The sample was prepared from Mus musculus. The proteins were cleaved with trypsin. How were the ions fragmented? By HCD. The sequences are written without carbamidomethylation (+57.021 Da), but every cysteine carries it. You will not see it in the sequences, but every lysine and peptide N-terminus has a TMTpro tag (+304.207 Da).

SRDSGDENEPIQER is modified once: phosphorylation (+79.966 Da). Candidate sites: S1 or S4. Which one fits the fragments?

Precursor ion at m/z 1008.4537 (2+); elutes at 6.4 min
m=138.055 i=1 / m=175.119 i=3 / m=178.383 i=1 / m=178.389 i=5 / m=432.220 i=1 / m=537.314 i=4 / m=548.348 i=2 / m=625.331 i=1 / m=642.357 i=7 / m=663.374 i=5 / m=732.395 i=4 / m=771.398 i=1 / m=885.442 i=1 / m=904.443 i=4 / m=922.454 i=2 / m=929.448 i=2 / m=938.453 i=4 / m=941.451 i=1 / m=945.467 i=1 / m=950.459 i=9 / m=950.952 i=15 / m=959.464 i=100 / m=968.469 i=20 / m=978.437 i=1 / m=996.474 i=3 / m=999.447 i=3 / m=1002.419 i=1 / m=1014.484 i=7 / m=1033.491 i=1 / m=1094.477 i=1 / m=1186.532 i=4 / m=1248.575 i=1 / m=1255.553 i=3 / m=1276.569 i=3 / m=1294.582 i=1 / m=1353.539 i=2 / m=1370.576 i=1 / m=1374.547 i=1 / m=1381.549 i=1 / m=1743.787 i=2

The modification must be on S4, not on S1, to fit b2 at 548.348, b3 at 663.374 and y11 at 1353.539. It sits on S4: SRDS[+79.9663]GDENEPIQER.

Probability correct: 99%
Annotation: 175.119 y1, 432.220 y3, 642.357 y5, 771.398 y6, 885.442 y7, 1014.484 y8, 1186.532 y10, 1353.539 y11, 548.348 b2, 663.374 b3, 1002.419 b6, 1374.547 b9, 625.331 y5-17, 996.474 y8-18, 1255.553 y11-98, 1370.576 y12-98, 732.395 b4-98, 904.443 b6-98, 1033.491 b7-98, 1276.569 b9-98, 959.464 parent-98(2+), 999.447 parent-18(2+)